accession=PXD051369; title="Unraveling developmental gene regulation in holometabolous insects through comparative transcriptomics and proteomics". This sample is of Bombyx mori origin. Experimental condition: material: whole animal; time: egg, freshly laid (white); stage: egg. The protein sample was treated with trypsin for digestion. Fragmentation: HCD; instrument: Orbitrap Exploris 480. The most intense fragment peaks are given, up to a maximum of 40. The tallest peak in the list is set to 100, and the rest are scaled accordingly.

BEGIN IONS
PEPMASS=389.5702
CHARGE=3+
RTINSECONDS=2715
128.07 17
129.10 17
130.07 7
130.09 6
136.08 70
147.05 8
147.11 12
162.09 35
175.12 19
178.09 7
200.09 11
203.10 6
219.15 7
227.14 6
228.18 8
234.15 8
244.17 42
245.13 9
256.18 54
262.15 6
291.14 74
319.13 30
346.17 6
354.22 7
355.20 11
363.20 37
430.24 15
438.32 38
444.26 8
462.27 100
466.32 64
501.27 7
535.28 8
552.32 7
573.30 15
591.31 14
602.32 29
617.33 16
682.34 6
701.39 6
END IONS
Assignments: y1 at 147.11 | y2 at 244.17 | y4 at 501.27 | y5 at 602.32 | y6 at 701.39 | b2 at 256.18 | b4 at 466.32 | b8++ at 462.27 | y1-H2O at 129.10 | y1-NH3 at 130.09 | y2-NH3 at 227.14 | y3-H2O at 354.22 | y3-NH3 at 355.20 | a2 at 228.18 | a4 at 438.32
Sequence: RVPLVTEQPK
P(correct): 99%
Calculated monoisotopic mass: 1165.6819 Da; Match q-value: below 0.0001; Measured neutral mass: 1165.689 Da